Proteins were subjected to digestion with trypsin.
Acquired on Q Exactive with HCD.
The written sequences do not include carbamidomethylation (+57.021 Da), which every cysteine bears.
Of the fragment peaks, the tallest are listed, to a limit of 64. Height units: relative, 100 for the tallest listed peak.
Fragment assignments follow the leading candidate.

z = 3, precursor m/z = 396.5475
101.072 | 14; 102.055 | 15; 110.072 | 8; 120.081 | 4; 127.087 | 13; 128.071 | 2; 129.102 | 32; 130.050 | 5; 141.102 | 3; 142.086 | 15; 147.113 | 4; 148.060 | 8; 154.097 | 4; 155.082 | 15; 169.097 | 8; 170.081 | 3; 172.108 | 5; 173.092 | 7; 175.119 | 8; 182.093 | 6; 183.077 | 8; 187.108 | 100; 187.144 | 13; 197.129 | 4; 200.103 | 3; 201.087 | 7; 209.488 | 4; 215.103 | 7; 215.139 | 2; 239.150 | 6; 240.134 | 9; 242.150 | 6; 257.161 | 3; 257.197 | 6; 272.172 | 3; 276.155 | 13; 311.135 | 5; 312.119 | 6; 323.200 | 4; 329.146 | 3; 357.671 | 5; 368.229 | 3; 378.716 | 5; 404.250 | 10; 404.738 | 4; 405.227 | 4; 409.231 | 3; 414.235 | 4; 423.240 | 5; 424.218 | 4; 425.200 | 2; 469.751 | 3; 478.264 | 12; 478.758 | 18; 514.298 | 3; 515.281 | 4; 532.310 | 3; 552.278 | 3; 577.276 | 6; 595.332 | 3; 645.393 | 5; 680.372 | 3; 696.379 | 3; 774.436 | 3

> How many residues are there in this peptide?
It has 10 residues.

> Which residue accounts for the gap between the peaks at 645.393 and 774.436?
Gap 129.043: glutamate (E), residue mass 129.043.

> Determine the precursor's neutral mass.
A neutral mass of 1186.621 Da follows from (m/z − 1.00728) × 3.

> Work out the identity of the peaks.
a2	187.11
y8-NH3^2+	478.76
immonium E	102.06
immonium Q	101.07
y2	276.16
y8-H2O^2+	478.26
y3	404.25
internal-AE-H2O	183.08
y1	148.06
b2	215.10
internal-AE	201.09
internal-AE-CO	173.09
internal-KK	257.20
internal-LQ	242.15
y5	645.39
y7^2+	423.24
y1-H2O	130.05
internal-QAE-H2O	311.14
y6-H2O^2+	378.72
internal-QA-CO	172.11
y7-H2O^2+	414.24
y5^2+	323.20
y4-NH3	515.28
y4	532.31
y4-H2O	514.30
internal-QA	200.10
y6	774.44
internal-QAE	329.15
internal-QK	257.16

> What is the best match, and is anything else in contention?
DVQAELQKKE [very high]

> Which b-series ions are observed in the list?
b2.

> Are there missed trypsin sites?
Yes; the enzyme missed 2, after K8 and K9.

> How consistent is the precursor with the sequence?
The m/z should be 396.5471 in theory, so the error is +1.1 ppm.